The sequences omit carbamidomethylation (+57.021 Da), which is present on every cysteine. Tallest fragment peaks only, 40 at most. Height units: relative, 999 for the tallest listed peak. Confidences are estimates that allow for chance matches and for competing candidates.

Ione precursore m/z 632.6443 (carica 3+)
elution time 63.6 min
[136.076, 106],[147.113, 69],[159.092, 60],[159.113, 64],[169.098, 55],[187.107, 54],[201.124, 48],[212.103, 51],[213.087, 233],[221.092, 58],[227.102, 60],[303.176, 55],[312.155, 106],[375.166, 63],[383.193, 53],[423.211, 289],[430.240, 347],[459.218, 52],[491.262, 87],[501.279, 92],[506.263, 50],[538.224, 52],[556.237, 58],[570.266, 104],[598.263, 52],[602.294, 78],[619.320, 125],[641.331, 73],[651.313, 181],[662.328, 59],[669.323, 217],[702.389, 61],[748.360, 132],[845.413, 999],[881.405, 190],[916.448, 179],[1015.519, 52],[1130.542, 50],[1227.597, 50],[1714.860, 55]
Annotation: 147.113 is y1 +K, 491.262 is y4 +GWT, 619.320 is y5 +Q, 748.360 is y6 +E, 845.413 is y7 +P, 423.211 is y7^2, 916.448 is y8 +A, 1015.519 is y9 +V, 1130.542 is y10 +D, 1227.597 is y11 +P, 221.092 is b2 +YG, 556.237 is b5 +ATY, 669.323 is b6 +L, 881.405 is b8 +PD, 602.294 is y5-NH3, 662.328 is y12-NH3^2, 1714.860 is y16-H2O, 375.166 is b4-H2O, 538.224 is b5-H2O, 651.313 is b6-H2O, 641.331 is a6, 169.098 is internal AP, 213.087 is internal PD, 227.102 is internal PE, 312.155 is internal PDV, 383.193 is internal PDVA, 598.263 is internal PEQGW, 136.076 is immonium Y, 159.092 is immonium W
Match: YGATYLPDVAPEQGWTK
Est. probability: 99%
PTMs: none | Elemental formula: C88H126N20O27 | Backbone bonds with an ion: 11 of 16 | From protein: AMMECR1 domain-containing protein (SMACR_06406, A0A8S8ZHC6) | Residues whose order the peaks leave open: Y1-G2, A3-Y5, G14-T16

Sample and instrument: In terms of species, the sample is from Sordaria macrospora. Sample details: strain: R19027 (wild type); genotype: wild type; genome: PRJNA391581; material: mycelium; time: 7 days; medium: BMM liquid medium; method: trypsin digestion, pH 8. The protease used was trypsin.